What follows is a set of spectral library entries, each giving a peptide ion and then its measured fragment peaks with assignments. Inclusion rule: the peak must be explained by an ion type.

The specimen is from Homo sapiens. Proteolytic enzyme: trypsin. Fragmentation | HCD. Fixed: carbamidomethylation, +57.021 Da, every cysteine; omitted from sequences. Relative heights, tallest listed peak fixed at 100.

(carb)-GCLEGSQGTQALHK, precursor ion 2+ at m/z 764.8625
[133.043:16] imm. C(cam)
[147.113:7] y(1)
[233.070:12] a(2)
[243.134:13] int(LE)
[246.127:12] int(CL-28)
[251.150:7] int(LH)
[261.065:100] b(2)
[266.162:13] y(2)-18
[274.122:6] int(CL)
[284.172:35] y(2)
[300.156:5] int(LEG)
[346.155:6] a(3)
[374.150:35] b(3)
[397.256:16] y(3)
[403.165:8] int(CLE)
[460.187:6] int(CLEG)
[468.293:16] y(4)
[503.192:8] b(4)
[596.352:8] y(5)
[697.400:5] y(6)
[754.422:34] y(7)
[865.452:12] y(8)-17
[882.481:9] y(8)
[969.514:12] y(9)
[1008.523:10] y(10)-18
[1009.499:5] y(10)-17
[1026.533:61] y(10)
[1137.564:14] y(11)-18
[1155.576:31] y(11)
[1268.659:10] y(12)
Assignment confidence: 0.99

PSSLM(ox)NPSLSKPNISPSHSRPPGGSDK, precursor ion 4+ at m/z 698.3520
[129.102:27] y(1)-18
[147.113:7] y(1)
[157.097:14] a(2)
[185.093:16] b(2)
[212.103:13] int(PGG)
[254.113:10] b(3)-18
[272.124:9] b(3)
[412.218:6] int(NPSL)
[513.303:6] int(PSLSK)
[532.243:9] b(5)
[544.943:20] y(16)^3
[587.639:7] y(17)^3
[611.306:14] y(12)^2
[646.286:11] b(6)
[654.817:14] y(13)^2
[657.317:10] y(7)
[682.354:19] precursor-64^4
[682.603:24] precursor-64^4 isotope
[693.850:15] precursor-18^4
[694.102:11] precursor-17^4
[694.351:16] precursor-17^4 isotope
[694.600:16] precursor-17^4 2nd isotope
[715.707:35] y(21)^3
[753.727:13] y(22)^3
[768.382:9] y(15)^2
[802.732:11] y(23)^3
[807.896:9] y(16)-18^2
[816.909:100] y(16)^2
[840.427:7] y(24)^3
[869.441:15] y(25)^3
[877.444:8] b(17)^2
[898.450:16] y(26)^3
[924.473:13] y(18)^2
[1073.057:20] y(21)^2
[1221.594:10] y(12)
Assignment confidence: 0.99